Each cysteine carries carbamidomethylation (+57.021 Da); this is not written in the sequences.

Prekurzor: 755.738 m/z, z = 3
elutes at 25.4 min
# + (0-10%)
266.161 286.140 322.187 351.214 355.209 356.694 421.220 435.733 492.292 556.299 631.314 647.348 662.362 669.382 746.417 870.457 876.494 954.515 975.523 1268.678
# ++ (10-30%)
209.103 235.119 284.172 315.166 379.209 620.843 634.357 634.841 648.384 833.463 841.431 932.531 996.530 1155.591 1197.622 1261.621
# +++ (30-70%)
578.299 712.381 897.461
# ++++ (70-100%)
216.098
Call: AVAHILDGVKPGDM(+15.99)VVTSGQVR
Assignment confidence: 0.90
Modifications: oxidation on M14
Matched intensity: 12%
Bonds covered: 6 of 21
Species: Aliivibrio salmonicida
Measured neutral mass: 2264.192 Da
Residues the ladder does not order: A1-H4, L6-V9, P11-V15, T17-R22
What each peak is: [(351.214, "a4"), (379.209, "b4"), (492.292, "b5"), (631.314, "y12++"), (647.348, "y6"), (746.417, "y7"), (876.494, "b9"), (1197.622, "y12-CH4SO"), (1261.621, "y12")]
Likely co-fragmented peptide: TNVPHIHAIGDIVGQPM(+15.99)LAHK (3+), giving b2 216.098, y2 284.172, b3 315.166, y3 355.209, b6 662.362, y6 712.381, b8 870.457, y8 897.461, y9 996.530, b11 1155.591, b12 1268.678

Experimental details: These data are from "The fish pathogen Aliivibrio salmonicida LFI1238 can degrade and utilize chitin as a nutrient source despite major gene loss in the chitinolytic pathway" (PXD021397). Material from Aliivibrio salmonicida LFI1238 was analysed. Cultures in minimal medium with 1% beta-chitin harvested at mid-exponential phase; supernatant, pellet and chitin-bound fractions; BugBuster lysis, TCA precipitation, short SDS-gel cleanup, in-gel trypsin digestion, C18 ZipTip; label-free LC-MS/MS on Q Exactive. Conditions of this sample: strain: LFI1238; medium: minimal medium with 1% beta-chitin as sole carbon source; time: mid-exponential phase. The sample was digested using trypsin. Spectra were acquired by HCD fragmentation; the instrument was Q Exactive.